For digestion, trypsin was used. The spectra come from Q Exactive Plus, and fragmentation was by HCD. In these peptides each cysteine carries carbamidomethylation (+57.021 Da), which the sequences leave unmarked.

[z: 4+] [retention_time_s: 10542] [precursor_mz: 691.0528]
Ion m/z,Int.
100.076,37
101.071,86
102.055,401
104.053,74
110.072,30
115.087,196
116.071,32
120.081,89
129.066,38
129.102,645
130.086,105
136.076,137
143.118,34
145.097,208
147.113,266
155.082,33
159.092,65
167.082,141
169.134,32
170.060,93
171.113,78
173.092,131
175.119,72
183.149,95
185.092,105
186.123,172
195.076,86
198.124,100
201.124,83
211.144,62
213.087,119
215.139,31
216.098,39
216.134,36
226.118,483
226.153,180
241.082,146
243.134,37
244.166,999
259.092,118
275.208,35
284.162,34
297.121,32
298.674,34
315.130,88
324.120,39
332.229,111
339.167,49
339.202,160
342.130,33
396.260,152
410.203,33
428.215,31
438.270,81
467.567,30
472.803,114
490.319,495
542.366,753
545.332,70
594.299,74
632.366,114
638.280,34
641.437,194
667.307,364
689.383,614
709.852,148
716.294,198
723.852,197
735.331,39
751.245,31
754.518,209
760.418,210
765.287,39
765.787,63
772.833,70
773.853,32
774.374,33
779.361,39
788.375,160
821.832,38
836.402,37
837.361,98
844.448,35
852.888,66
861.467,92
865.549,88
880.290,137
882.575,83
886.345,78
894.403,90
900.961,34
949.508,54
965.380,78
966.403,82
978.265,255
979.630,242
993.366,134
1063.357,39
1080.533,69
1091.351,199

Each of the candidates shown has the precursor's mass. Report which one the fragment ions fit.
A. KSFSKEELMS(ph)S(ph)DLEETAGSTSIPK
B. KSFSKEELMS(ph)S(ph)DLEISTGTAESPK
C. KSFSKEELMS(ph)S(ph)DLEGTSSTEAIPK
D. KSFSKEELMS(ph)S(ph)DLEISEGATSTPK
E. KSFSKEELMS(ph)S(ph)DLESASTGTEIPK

The answer is A.

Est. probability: 98%
Assigned peaks: 102.055 imm. E; 104.053 imm. M; 120.081 imm. F; 129.102 y_1-18; 130.086 y_1-17; 147.113 y_1; 198.124 b_2-18; 216.098 internal-AGS; 216.134 b_2; 226.153 y_2-18; 244.166 y_2; 410.203 b_7-17(2+); 545.332 y_5; 632.366 y_6; 689.383 y_7; 716.294 b_12-98(2+); 760.418 y_8; 765.287 b_12(2+); 765.787 b_12(2+) isotope; 772.833 b_13-98(2+); 821.832 b_13(2+); 836.402 b_7; 837.361 b_14-98(2+); 844.448 y_9-17; 861.467 y_9; 886.345 b_14(2+); 949.508 b_8; 1080.533 b_9